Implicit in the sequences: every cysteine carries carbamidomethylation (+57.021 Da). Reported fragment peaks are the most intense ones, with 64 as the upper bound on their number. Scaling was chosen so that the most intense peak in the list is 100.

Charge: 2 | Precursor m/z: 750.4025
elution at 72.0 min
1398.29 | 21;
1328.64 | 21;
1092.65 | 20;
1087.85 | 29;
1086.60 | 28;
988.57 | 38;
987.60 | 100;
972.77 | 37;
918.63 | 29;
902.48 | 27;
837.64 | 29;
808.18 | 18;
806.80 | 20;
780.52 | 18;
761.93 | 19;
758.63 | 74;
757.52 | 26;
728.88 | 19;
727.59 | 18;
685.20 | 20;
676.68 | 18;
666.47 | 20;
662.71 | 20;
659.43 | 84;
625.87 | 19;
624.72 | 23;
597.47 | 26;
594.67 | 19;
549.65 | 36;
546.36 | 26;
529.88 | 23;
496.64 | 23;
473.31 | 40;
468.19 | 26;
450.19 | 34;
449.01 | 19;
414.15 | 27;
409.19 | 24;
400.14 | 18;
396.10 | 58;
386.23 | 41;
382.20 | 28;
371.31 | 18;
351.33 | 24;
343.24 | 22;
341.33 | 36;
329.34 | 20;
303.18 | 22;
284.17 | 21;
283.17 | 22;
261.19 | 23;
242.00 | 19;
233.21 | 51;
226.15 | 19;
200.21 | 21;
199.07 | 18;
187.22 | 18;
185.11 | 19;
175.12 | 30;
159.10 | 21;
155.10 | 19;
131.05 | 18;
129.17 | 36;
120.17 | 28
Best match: AGATLVNDVWGLQR [confident]
Mods: none
Calculated monoisotopic mass: 1498.7892 Da
Precursor mass error: +0.8 ppm
Neutral mass: 1498.790 Da
Stretches of unproven order: A1-G2, T4-L5, N7-D8, G11-L12
Peak labels: {"987.60": "y8", "659.43": "y5", "758.63": "y6", "386.23": "a5", "473.31": "y4", "988.57": "y8 13C", "129.17": "b2", "175.12": "y1", "1086.60": "y9", "414.15": "b5", "283.17": "b4-H2O", "303.18": "y2", "200.21": "b3", "159.10": "imm(W)"}

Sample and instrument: Taxon: Methylorubrum extorquens PA1. Conditions of this sample: strain: PA1; material: bacterial cells. Proteins were proteolysed with trypsin. How were the spectra acquired? On Orbitrap Fusion, using HCD. Fragment masses are of low resolution, good to about 0.5 m/z.